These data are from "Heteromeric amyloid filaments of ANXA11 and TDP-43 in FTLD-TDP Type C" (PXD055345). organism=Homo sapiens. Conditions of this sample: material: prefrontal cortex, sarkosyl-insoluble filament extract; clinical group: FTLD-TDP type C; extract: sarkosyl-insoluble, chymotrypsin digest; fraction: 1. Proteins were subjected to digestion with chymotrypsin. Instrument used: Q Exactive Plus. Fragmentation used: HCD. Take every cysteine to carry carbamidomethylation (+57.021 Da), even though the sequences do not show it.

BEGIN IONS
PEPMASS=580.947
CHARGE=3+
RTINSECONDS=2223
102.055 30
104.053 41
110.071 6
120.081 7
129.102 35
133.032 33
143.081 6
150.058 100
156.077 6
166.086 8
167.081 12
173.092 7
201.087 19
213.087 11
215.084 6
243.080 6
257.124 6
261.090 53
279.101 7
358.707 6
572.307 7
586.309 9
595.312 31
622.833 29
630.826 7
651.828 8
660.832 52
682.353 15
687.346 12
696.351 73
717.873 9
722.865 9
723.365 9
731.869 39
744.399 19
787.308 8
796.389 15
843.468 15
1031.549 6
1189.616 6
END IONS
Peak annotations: {"immonium E": 102.055, "immonium M": 104.053, "internal-AA": 143.081, "y1": 150.058, "internal-AE-CO": 173.092, "internal-AE": 201.087, "y2-H2O": 261.090, "y2": 279.101, "b11-H2O++": 586.309, "b11++": 595.312, "b12-H2O++": 651.828, "b12++": 660.832, "b13-H2O++": 687.346, "b13++": 696.351, "b14-H2O++": 722.865, "b14-H2O++ M+1": 723.365, "b14++": 731.869, "b15++": 796.389, "b9": 1031.549, "b11": 1189.616}
Peptide call: KSTIQRSTETGMAAEM 0.90
Modified residues: none
Chemical formula: C69H121N21O27S2
Intensity explained: 68%
Bonds covered: 6 of 15
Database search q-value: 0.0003
Protein: Regulating synaptic membrane exocytosis protein 1 (RIMS1, Q86UR5)
Location: 1463-1478
Taxon: Homo sapiens
Neutral mass: 1739.819 Da
Peptide ends: one end was not made by the enzyme
Residues the ladder does not order: K1-E9, T10-G11